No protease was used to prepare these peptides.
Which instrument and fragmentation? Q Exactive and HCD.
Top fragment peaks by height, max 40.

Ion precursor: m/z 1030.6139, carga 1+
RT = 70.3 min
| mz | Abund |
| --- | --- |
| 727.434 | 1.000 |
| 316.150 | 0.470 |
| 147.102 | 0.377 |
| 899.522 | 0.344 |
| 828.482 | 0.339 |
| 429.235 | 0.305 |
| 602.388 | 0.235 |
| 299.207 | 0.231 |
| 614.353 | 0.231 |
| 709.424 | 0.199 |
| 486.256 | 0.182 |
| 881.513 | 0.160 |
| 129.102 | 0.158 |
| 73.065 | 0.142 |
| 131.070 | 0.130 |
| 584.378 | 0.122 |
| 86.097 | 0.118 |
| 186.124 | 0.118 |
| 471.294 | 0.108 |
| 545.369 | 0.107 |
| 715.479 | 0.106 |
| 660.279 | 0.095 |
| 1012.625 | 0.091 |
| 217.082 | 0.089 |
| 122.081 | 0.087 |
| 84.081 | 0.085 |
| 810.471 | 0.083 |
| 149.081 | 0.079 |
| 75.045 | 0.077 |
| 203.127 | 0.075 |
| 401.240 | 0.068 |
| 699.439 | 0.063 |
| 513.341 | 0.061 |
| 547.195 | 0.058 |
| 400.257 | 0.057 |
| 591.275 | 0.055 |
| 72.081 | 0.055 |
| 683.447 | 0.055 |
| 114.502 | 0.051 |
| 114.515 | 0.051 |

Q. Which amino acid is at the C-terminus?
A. Residue: leucine or isoleucine (L/I).

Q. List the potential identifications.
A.
#1 SEVIGKITAL, probability 0.99

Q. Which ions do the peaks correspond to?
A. 72.081: V immonium, 84.081: K-NH3 immonium, 86.097: L/I immonium, 186.124: internal-GK, 217.082: b2, 299.207: internal-IGK, 316.150: b3, 400.257: internal-GKIT, 401.240: a4, 429.235: b4, 486.256: b5, 545.369: y5, 584.378: y6-H2O, 602.388: y6, 614.353: b6, 699.439: a7, 709.424: b7-H2O, 715.479: y7, 727.434: b7, 810.471: b8-H2O, 828.482: b8, 881.513: b9-H2O, 899.522: b9

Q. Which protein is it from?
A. Centromere/kinetochore protein zw10 homolog (ZW10, O43264), residues 662 to 671.